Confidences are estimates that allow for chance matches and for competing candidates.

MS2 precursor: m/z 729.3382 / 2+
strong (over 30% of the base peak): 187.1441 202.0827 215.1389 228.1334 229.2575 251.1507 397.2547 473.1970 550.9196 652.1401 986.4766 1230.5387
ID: INDENNTMEHIK
Confidence: 90%
Modifications: none | Formula: C59H96N18O23S | Theoretical neutral mass: 1456.6616 Da | Share of listed intensity explained: 35% | Backbone bonds with an ion: 3 of 11 | Observed mass: 1456.662 Da
Peak annotations:
b2	228.13
y3	397.25
y8	986.48
y10	1230.54

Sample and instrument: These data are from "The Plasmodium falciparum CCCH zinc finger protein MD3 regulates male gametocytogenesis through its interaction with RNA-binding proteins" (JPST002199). Experimental condition: organism: Plasmodium falciparum. Proteins were cut into peptides with trypsin. These are HCD spectra.